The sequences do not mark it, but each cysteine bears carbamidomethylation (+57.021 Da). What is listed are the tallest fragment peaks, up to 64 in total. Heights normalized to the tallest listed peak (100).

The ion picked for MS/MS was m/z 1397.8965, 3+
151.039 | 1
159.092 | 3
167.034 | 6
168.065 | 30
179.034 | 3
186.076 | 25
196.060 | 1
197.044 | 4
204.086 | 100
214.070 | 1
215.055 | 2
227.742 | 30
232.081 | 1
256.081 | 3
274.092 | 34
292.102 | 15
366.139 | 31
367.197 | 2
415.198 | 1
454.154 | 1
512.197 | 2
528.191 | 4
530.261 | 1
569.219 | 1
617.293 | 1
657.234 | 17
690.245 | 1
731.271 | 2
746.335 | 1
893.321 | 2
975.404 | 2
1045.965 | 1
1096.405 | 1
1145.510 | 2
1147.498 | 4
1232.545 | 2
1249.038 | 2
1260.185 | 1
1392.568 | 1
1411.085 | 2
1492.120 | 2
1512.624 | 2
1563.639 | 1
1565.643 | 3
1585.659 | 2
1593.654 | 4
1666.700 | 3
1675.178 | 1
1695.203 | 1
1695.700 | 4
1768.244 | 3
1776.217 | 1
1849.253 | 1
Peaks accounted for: 367.197 -> y3 +GYK; 530.261 -> y4 +Y; 617.293 -> y5 +S; 746.335 -> y6 +E; 975.404 -> y8 +ND; 1145.510 -> y10 +GL; 1232.545 -> y11 +S; 1392.568 -> y12 +C; 1563.639 -> y14 +GN; 415.198 -> b3 +LDW; 168.065 -> oxonium HexNAc-2H2O; 186.076 -> oxonium HexNAc-H2O; 204.086 -> oxonium HexNAc; 274.092 -> oxonium NeuAc-H2O; 292.102 -> oxonium NeuAc; 366.139 -> oxonium HexHexNAc; 512.197 -> oxonium HexHexNAcFuc; 528.191 -> oxonium Hex2HexNAc; 657.234 -> oxonium HexHexNAcNeuAc; 1045.965 -> Y0^2; 1147.498 -> Y1^2; 1249.038 -> Y2^2; 1411.085 -> Y4^2; 1492.120 -> Y5^2; 159.092 -> W immonium
Hits:
  LDWLGN(HexNAc5Hex4Fuc1NeuAc1)CSGLNDESYGYK | 90%
Mods: an N-glycan of composition HexNAc5Hex4Fuc1NeuAc1 on N6; Elemental formula: C172H263N29O89S; Calculated mass: 4190.6666 Da; Precursor error: +0.3 ppm; Backbone bonds with an ion: 10 of 17; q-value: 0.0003

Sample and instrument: Digestion was done with trypsin. Ion dissociation was performed by HCD.